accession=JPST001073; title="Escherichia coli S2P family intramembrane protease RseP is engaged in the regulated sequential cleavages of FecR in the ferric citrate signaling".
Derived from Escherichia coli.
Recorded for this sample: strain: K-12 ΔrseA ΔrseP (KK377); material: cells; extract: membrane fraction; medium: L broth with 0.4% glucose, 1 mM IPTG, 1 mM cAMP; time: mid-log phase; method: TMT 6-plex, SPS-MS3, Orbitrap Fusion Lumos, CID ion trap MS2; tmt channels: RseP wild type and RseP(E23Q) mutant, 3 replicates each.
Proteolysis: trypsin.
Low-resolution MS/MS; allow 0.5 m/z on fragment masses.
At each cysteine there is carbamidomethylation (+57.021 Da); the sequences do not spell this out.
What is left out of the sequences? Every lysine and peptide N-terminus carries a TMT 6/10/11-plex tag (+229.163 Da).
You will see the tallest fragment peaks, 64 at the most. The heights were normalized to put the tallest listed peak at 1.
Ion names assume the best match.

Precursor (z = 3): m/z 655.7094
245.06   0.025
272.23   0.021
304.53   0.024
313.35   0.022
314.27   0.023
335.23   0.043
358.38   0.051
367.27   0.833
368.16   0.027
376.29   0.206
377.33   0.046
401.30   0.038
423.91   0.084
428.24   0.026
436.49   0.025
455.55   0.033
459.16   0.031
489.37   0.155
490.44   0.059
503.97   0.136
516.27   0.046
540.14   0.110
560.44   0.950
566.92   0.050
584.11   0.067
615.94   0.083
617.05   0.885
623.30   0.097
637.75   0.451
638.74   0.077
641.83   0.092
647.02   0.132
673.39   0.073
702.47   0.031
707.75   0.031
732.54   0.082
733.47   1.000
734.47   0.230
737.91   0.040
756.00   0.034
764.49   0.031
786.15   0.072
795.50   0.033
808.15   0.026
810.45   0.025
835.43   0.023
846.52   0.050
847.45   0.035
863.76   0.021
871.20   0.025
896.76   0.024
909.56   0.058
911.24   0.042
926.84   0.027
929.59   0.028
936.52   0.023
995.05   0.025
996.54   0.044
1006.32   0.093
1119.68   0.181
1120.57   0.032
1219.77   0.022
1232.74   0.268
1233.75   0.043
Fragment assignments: 733.47 is y4 | 560.44 is b9++ | 617.05 is b10++ | 367.27 is y4++ | 1232.74 is b10 | 734.47 is y4 isotope | 376.29 is y1 | 1119.68 is b9 | 489.37 is y2 | 503.97 is b8++ | 423.91 is y5++ | 490.44 is y2 isotope | 846.52 is y5 | 1233.75 is b10 isotope | 847.45 is y5 isotope | 1120.57 is b9 isotope
Interpretation: FSLEGGDALIPM(ox)LK, probability 0.95; FSLEGGDALIP(ox)MLK, probability 0.05
The site of the modification is ambiguous.
PTMs: oxidation on M12
Chemical formula: C84[13C]8H151N17[15N]2O25S
Share of listed intensity explained: 67%
Bond coverage: 5 of 13
From protein: 2-oxoglutarate dehydrogenase E1 component (sucA, P0AFG5)
Protein positions: 227-240
Taxon: Escherichia coli
Order not shown by the fragments: F1-A8, P11-M12